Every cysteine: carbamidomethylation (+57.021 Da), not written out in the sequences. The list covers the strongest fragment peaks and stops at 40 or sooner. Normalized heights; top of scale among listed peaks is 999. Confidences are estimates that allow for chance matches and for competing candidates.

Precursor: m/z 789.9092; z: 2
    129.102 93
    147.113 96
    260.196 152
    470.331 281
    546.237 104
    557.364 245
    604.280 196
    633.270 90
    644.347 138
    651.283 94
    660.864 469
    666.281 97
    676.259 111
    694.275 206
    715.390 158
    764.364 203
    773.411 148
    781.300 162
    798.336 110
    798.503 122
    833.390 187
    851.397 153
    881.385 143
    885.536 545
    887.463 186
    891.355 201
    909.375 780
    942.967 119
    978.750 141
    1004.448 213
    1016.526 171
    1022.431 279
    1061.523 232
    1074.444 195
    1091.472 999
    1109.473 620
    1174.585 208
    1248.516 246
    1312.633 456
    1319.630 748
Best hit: (ac)-SEPNSHSQISPLIK
Assignment confidence: 99%
Chemical formula: C68H111N19O24
Error: -0.7 ppm
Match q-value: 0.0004
Protein match: Uncharacterized protein (PPAR00522_LOCUS19407, A0A7S0VIY9)
Position in protein: 2-15
Fragment ions: 1091.472 b10-H2O | 909.375 b8 | 1319.630 b12 | 1109.473 b10 | 885.536 y8 | 660.864 y12^2+ | 470.331 y4 | 1022.431 b9 | 557.364 y5 | 1004.448 b9-H2O | 694.275 b6 | 891.355 b8-H2O | 781.300 b7 | 260.196 y2 | 798.503 y7 | 676.259 b6-H2O | 546.237 b10-H2O^2+ | 666.281 a6 | 147.113 y1 | 651.283 internal PNSHSQ | 129.102 y1-H2O

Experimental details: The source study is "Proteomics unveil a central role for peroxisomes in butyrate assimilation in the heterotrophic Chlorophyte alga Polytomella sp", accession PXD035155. Derived from Polytomella sp. SAG 198.80. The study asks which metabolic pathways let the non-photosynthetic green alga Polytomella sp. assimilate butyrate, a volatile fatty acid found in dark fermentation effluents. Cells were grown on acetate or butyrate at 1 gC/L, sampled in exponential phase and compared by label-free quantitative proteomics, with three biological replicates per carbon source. Proteins were cut into peptides with trypsin. MS/MS acquired on Q Exactive HF.